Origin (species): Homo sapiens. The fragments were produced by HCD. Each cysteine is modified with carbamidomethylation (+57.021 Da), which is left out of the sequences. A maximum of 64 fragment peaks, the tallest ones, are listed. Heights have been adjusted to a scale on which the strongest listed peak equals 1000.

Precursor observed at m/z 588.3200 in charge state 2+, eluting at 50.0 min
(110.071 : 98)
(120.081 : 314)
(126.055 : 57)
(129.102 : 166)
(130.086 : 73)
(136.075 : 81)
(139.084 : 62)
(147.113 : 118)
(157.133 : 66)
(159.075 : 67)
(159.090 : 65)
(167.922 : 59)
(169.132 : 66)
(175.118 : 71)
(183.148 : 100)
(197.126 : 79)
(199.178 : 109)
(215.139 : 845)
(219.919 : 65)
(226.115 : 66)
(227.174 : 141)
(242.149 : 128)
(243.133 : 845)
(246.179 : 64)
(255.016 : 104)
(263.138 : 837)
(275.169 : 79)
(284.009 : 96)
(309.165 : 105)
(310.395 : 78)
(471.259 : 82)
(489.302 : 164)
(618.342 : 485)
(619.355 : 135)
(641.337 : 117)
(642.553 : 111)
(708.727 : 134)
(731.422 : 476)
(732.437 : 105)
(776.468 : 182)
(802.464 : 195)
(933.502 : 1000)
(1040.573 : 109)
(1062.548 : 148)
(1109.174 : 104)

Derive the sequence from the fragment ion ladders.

Neutral mass 1174.625 Da (precursor m/z 588.3200, 2+).

For the y series, read from the C-terminus and start from water plus a proton (19.018):
y1 147.113: +128.095 = K
y2 275.169: +128.056 = Q
y4 489.302: +214.133 = a mass that would fit L/I + T
y5 618.342: +129.040 = E
y6 731.422: +113.080 = L/I
y7 802.464: +71.042 = A
y8 933.502: +131.038 = M
y9 1062.548: +129.046 = E
Mass difference, last y ion to MH+: 113.08 = L/I

What the steps support is LEMALE<gap 214.133>QK; they leave the rest open. L is written for L/I.

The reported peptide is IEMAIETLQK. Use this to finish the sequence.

Gap 214.133 -> TL (214.132)
The whole peptide comes to 1174.627 Da, against 1174.625 measured.

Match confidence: 99%
Labelled peaks: y8 933.502; a2 215.139; b2 243.133; y5 618.342; y6 731.422; y7 802.464; y1-H2O 129.102; y4 489.302; y9 1062.548; LQ internal 242.149; y1 147.113; y2 275.169; y1-NH3 130.086